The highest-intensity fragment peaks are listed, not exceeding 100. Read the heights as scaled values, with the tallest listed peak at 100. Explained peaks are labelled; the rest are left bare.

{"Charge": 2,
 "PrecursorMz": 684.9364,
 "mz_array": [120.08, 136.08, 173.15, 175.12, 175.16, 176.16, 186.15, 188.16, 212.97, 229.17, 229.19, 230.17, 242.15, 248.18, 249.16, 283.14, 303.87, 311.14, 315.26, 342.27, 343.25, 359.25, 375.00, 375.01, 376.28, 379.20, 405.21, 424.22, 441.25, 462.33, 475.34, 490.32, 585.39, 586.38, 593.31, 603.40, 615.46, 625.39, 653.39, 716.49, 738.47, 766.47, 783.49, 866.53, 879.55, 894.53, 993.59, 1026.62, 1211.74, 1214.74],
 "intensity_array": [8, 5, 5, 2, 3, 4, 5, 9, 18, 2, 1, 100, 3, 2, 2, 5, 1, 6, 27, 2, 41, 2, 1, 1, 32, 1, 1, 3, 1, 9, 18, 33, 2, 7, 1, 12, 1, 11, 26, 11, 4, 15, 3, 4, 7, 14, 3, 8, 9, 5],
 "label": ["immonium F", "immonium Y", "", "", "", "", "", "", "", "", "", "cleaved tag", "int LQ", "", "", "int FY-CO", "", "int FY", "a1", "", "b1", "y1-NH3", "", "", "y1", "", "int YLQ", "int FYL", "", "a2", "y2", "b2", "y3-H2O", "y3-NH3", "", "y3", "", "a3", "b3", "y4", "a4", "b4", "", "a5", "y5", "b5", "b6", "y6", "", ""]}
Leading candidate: (+229.16)-LFYLQVK(+229.16)
Match probability: 0.99
Modified residues: a TMT 6/10/11-plex tag on the N-terminus and a TMT 6/10/11-plex tag on K7
Molecular formula: C62[13C]8H111N11[15N]2O14
Theoretical neutral mass: 1367.8583 Da
Precursor mass error: -0.0 ppm
Intensity explained: 84%
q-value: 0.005
Observed mass: 1367.858 Da
Order not shown by the fragments: none

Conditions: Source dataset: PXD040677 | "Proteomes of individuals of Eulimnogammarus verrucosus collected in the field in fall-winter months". Sample details: organism: Eulimnogammarus verrucosus; material: whole body; setting: lake littoral, field collected. The protease here was trypsin. Which instrument? Q Exactive HF. Where isotope peaks gave a fragment's charge, it was converted to its singly charged m/z.